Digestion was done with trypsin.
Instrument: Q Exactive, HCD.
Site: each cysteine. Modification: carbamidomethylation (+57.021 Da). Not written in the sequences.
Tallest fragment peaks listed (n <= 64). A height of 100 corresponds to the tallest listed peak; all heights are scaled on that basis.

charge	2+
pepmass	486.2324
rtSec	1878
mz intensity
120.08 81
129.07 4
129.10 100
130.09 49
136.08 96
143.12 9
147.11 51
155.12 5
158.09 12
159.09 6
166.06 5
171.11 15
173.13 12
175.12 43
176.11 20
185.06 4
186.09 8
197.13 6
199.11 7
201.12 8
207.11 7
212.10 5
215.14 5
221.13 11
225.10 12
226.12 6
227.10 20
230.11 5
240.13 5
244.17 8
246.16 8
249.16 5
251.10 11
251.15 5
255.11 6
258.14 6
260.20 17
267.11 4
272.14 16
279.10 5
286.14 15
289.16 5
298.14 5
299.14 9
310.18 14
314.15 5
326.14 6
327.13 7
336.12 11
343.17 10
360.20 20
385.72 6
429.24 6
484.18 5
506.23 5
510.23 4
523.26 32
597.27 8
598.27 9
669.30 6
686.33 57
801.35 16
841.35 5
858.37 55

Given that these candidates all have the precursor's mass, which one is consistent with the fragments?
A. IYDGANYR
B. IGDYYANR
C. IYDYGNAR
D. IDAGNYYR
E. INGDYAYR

IGDYYANR, choice B. Matched b and y ions per candidate: 3 for A, 9 for B, 4 for C, 2 for D and 2 for E.

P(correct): 0.99
Marked peaks:
ion	m/z
Imm-Y	136.08
a2	143.12
y1-NH3	158.09
b2	171.11
y1	175.12
int(AN)	186.09
int(DY-CO)	251.10
a3	258.14
y2-NH3	272.14
int(DY)	279.10
b3	286.14
y2	289.16
int(YY-CO)	299.14
int(YY)	327.13
int(GDY)	336.12
y3-NH3	343.17
y3	360.20
y4-NH3	506.23
y4	523.26
y5-NH3	669.30
y5	686.33
y6	801.35
y7-NH3	841.35
y7	858.37